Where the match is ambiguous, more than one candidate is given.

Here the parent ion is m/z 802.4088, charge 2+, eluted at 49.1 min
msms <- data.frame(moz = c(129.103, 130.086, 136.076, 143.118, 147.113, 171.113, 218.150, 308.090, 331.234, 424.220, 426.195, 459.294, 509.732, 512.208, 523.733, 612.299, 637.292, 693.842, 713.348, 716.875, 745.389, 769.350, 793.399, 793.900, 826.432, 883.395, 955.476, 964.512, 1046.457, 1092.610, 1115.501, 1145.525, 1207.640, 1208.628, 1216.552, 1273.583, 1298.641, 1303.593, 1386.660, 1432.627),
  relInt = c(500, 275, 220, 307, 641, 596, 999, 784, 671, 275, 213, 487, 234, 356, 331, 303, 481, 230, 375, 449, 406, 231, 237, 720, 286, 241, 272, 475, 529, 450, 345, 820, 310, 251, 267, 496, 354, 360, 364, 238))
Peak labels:
129.103,y1-H2O
130.086,y1-NH3
136.076,Y immonium
147.113,y1
218.150,y2
331.234,y3
459.294,y4
512.208,b6
523.733,b10++
637.292,b12++
693.842,b13++
716.875,y12++
745.389,y13++
769.350,b8
793.399,parent-H2O++
793.900,parent-NH3++
883.395,b9
964.512,y8
1046.457,b10
1092.610,y9
1145.525,b11
1207.640,y10
1273.583,b12
1386.660,b13
Peptide matches:
1) GGGPQDKENYVQLAK [99%]
Monoisotopic mass: 1602.8002 Da
Matched intensity: 67%
Backbone bonds with an ion: 12 of 14
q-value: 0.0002
Order not fixed by the main ion series: P4-Q5

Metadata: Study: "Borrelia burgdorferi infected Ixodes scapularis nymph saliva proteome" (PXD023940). Saliva collected into 2% pilocarpine-PBS; about 2 µg protein digested in-solution with trypsin in 2 M urea, reduced with TCEP, alkylated with iodoacetamide; nanoflow LC-MS/MS on a Q Exactive; spectral counting (NSAF). Recorded for this sample: organism: Ixodes scapularis; material: saliva. Cleaved with trypsin. Run on Q Exactive.